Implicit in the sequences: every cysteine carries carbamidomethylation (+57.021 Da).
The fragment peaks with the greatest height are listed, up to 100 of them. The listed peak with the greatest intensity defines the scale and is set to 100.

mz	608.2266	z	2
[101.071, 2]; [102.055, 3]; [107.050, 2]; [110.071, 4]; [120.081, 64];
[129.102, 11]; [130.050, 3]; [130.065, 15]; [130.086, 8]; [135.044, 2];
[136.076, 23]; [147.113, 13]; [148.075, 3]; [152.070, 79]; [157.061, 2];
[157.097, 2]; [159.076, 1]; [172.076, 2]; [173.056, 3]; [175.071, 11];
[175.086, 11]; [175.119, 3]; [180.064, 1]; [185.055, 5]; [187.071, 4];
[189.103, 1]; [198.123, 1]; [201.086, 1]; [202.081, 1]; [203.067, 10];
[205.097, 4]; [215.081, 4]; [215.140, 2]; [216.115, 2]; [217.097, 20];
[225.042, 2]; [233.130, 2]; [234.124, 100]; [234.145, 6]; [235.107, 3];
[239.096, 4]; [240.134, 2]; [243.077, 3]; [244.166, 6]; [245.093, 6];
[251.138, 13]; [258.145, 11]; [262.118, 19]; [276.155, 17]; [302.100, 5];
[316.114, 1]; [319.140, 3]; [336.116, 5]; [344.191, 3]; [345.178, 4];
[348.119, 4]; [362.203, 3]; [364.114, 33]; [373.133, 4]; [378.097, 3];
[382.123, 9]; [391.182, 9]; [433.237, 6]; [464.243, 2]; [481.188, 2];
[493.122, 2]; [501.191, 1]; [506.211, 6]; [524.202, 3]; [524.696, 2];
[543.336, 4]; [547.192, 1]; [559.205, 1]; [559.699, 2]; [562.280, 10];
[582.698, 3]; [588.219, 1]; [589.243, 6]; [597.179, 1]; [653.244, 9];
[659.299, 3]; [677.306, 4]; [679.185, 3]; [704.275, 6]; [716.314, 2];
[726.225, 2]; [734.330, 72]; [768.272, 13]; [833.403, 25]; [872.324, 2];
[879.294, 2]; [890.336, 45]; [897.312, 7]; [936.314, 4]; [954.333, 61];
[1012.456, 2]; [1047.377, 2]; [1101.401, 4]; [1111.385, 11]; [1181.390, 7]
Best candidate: NFGEDM(+15.99)DDEK
How sure: very high
Also possible: none close
PTMs: oxidation on M6 | Theoretical neutral mass: 1214.4397 Da | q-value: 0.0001 | From protein: Polyadenylate-binding protein 1A (pabpc1a, F1QB54) | Residues: 197-206
Assignments: 102.055 = imm E, 120.081 = imm F, 129.102 = y1-H2O, 130.086 = y1-NH3, 147.113 = y1, 234.124 = a2, 245.093 = b2-NH3, 258.145 = y2-H2O, 262.118 = b2, 276.155 = y2, 302.100 = GED internal, 319.140 = b3, 378.097 = DM(+15.99)D internal, 391.182 = y3, 493.122 = DM(+15.99)DD internal, 506.211 = y4, 589.243 = y5-CH4SO, 653.244 = y5, 704.275 = y6-CH4SO, 768.272 = y6, 890.336 = y8-CH4SO, 897.312 = y7, 954.333 = y8, 1101.401 = y9

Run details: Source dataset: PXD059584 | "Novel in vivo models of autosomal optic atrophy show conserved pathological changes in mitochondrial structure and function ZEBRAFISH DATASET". Organism(s): Danio rerio. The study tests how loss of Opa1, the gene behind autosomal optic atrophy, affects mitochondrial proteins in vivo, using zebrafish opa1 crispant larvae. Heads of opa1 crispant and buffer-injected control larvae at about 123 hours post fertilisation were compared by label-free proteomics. Sample details: material: larval heads. Enzyme used for proteolysis: trypsin. Acquired on Q Exactive. Fragment peaks have been charge-reduced to 1+ wherever their charge could be determined.